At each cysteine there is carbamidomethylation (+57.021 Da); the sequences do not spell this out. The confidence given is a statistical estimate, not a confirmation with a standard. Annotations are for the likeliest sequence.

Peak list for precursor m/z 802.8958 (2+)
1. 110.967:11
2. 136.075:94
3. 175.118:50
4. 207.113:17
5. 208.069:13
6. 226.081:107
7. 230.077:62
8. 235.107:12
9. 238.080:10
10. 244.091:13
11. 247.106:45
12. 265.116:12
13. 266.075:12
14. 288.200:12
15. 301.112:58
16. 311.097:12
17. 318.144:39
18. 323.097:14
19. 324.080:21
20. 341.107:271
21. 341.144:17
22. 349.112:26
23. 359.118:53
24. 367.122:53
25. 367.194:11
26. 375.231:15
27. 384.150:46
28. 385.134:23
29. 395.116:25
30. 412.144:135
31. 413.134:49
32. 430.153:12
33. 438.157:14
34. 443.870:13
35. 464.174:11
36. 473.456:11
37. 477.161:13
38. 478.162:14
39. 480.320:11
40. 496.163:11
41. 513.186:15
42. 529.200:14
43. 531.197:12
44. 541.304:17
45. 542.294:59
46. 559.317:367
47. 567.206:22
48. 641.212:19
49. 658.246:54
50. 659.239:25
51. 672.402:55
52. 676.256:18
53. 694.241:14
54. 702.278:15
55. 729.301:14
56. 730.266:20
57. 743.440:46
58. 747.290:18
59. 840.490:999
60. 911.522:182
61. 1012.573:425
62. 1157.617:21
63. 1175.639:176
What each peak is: 175.118 -> y1 +R; 288.200 -> y2 +I; 375.231 -> y3 +S; 559.317 -> y5 +PS; 672.402 -> y6 +L; 743.440 -> y7 +A; 840.490 -> y8 +P; 911.522 -> y9 +A; 1012.573 -> y10 +T; 1175.639 -> y11 +Y; 244.091 -> b2 +Q(deam)N; 359.118 -> b3 +D; 430.153 -> b4 +A; 541.304 -> y5-H2O; 542.294 -> y5-NH3; 1157.617 -> y11-H2O; 226.081 -> b2-H2O; 341.107 -> b3-H2O; 412.144 -> b4-H2O; 413.134 -> b4-NH3; 676.256 -> b6-H2O; 747.290 -> b7-H2O; 207.113 -> internal AY-CO; 230.077 -> internal ND; 235.107 -> internal AY; 247.106 -> internal YT-H2O; 265.116 -> internal YT; 301.112 -> internal NDA; 464.174 -> internal NDAY; 136.075 -> Imm-Y
Proposed peptide: Q(deam)NDAYTAPALPSSIR
Chance of being right: 80%
Lower-ranked matches: QN(deam)DAYTAPALPSSIR (15%)
The peaks do not settle the modification site.
Protein's organism: Homo sapiens

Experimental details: Derived from Homo sapiens. Acquired with HCD fragmentation.